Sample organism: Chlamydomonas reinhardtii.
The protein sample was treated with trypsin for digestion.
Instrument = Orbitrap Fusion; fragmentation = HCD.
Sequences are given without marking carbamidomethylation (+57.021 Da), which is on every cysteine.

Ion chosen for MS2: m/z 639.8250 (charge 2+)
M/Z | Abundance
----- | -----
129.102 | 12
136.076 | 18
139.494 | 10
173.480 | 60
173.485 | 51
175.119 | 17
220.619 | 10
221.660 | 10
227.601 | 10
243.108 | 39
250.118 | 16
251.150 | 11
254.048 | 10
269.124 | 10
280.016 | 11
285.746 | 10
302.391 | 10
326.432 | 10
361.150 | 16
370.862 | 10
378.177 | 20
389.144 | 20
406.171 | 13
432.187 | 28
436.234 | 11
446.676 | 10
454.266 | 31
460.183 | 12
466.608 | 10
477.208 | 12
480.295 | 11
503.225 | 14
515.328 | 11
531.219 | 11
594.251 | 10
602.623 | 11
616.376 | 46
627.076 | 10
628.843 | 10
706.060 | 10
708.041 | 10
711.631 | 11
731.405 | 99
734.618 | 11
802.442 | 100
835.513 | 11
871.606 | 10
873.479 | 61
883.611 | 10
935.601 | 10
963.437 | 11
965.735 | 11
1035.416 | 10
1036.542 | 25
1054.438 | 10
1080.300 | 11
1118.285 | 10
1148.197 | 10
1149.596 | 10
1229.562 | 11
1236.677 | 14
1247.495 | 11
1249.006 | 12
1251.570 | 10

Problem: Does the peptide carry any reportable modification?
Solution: Yes. The peptide carries the following: deamidation on N7.

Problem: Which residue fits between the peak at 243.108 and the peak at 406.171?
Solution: The interval measures 163.063 and matches tyrosine (Y), residue mass 163.063.

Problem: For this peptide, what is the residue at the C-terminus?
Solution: R = arginine.

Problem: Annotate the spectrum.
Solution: y_1 (175.119); y_4 (515.328); y_5 (616.376); y_6 (731.405); y_7 (802.442); y_8 (873.479); y_9 (1036.542); b_3 (243.108); b_4 (406.171); b_5 (477.208); b_4-NH3 (389.144); b_5-NH3 (460.183); b_6-NH3 (531.219); a_4 (378.177); imm. Y (136.076)

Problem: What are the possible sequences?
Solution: AGNYAAN(deam)TVIQR
Reliability: confident

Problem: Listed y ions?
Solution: y1, y4, y5, y6, y7, y8 and y9.

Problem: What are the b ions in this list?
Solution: b3, b4 and b5.

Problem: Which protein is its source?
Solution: Adenosine kinase (CHLRE_03g204601v5, A0A2K3DZ72), residues 237 to 248.